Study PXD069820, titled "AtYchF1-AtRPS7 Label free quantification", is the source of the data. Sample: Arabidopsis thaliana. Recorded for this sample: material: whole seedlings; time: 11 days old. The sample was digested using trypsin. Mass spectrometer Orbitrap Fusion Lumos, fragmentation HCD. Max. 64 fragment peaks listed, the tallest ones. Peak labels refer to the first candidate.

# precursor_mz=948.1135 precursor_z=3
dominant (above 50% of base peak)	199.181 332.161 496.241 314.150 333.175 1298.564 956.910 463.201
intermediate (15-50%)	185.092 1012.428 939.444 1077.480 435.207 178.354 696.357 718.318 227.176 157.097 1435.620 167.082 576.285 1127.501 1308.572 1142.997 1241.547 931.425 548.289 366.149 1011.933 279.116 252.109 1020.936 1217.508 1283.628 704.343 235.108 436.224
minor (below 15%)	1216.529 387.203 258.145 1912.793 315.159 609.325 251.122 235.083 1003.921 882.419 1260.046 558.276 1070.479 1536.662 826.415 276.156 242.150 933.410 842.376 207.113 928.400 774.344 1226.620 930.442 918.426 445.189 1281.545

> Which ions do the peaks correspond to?
157.097,PS-CO internal
167.082,PS-H2O internal
185.092,PS internal
199.181,a2
207.113,SF-CO internal
227.176,b2
235.108,SF internal
242.150,LQ internal
251.122,FM-CO internal
258.145,y2-H2O
276.156,y2
279.116,FM internal
314.150,PSF-H2O internal
332.161,PSF internal
333.175,y3
366.149,SFM internal
463.201,PSFM internal
496.241,y4
576.285,PSFML internal
609.325,y5
696.357,y6
704.343,PSFMLQ internal
718.318,y14++
842.376,y16++
882.419,y8
928.400,y18++
939.444,y9
956.910,y19++
1011.933,y20-H2O++
1012.428,y20-NH3++
1020.936,y20++
1070.479,y10
1077.480,y21++
1127.501,y11
1142.997,y22++
1216.529,y23++
1241.547,y12
1260.046,y24++
1281.545,y13-NH3
1298.564,y13
1308.572,y25++
1435.620,y14
1536.662,y15
1912.793,y19

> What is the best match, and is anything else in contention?
IIPSFMLQGGDFTHGNGMGGESIYGEK
Conf.: 0.99
Alternatives: none found

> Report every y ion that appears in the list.
y2, y3, y4, y5, y6, y8, y9, y10, y11, y12, y13, y14, y15, y16, y18, y19, y20, y21, y22, y23, y24 and y25.

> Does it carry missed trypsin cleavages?
No site was missed.

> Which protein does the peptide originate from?
Peptidyl-prolyl cis-trans isomerase CYP20-1 (CYP20-1, Q9SP02), residues 94 to 120.

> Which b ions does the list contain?
b2.